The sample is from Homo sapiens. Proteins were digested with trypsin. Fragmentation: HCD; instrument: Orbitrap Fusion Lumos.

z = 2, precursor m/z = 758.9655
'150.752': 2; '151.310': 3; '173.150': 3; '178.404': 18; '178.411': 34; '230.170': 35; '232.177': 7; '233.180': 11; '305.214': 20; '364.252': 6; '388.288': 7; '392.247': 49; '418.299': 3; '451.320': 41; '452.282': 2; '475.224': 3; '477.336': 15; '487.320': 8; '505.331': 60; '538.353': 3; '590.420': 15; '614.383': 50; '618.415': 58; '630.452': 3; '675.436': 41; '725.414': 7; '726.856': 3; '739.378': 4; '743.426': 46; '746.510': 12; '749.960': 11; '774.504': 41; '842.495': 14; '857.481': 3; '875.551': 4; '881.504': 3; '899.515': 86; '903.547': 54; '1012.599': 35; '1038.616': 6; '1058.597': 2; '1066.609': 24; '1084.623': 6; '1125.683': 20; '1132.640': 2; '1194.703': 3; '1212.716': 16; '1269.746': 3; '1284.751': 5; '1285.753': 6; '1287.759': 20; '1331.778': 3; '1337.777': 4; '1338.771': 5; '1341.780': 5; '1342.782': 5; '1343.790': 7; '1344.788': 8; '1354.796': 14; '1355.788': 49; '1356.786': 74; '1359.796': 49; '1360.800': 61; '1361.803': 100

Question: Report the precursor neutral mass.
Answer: The m/z less the proton mass (1.00728), all multiplied by 2, is 1515.916 Da.

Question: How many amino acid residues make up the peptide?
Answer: 8 residues in total.

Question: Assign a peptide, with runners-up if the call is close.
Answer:
* [TMTpro]-SLIGVEYK[TMTpro] (confident, 99%)

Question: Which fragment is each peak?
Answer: 305.214 cleaved tag | 364.252 a1 | 392.247 b1 | 451.320 y1 | 477.336 a2 | 487.320 b2-H2O | 505.331 b2 | 590.420 a3 | 614.383 y2 | 618.415 b3 | 675.436 b4 | 725.414 y3-H2O | 743.426 y3 | 746.510 a5 | 749.960 precursor-H2O²⁺ | 774.504 b5 | 842.495 y4 | 875.551 a6 | 881.504 y5-H2O | 899.515 y5 | 903.547 b6 | 1012.599 y6 | 1038.616 a7 | 1066.609 b7 | 1125.683 y7

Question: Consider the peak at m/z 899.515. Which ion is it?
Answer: m/z 899.515 = y5; the last 5 residues (GVEYK), charge 1+.

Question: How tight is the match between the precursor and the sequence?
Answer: That is an error of +0.4 ppm, since the calculated m/z is 758.9652.